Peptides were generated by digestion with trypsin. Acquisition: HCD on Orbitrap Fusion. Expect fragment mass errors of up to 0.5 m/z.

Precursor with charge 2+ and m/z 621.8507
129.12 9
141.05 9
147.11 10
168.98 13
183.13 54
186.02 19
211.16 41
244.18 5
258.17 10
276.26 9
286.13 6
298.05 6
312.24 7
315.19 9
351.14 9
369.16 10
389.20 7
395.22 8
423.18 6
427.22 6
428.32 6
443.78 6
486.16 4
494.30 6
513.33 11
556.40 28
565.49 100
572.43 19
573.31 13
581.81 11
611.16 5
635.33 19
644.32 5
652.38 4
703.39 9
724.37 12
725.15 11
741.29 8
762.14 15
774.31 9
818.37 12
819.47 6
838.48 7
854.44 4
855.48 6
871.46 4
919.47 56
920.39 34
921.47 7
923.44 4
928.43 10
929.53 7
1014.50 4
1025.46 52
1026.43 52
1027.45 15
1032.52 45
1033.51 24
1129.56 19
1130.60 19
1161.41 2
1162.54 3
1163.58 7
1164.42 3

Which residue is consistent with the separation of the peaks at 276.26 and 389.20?
Difference 112.94, in line with leucine or isoleucine (L/I) (residue mass 113.08).

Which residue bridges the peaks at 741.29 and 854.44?
The residue matching the gap of 113.15 is leucine or isoleucine (L/I), residue mass 113.08.

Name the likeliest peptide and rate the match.
IPLTDNSLIEK
Probability correct: 0.99

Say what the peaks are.
y(1)-H2O 129.12
y(1) 147.11
a(2) 183.13
b(2) 211.16
y(2)-H2O 258.17
y(2) 276.26
y(5)-H2O^2+ 286.13
y(3) 389.20
y(10)-H2O^2+ 556.40
y(10)^2+ 565.49
y(6) 703.39
b(7)-NH3 724.37
b(7) 741.29
y(7) 818.37
y(7) isotope 819.47
b(8) 854.44
y(8) 919.47
y(8) isotope 920.39
y(9)-H2O 1014.50
y(9) 1032.52
y(9) isotope 1033.51
y(10) 1129.56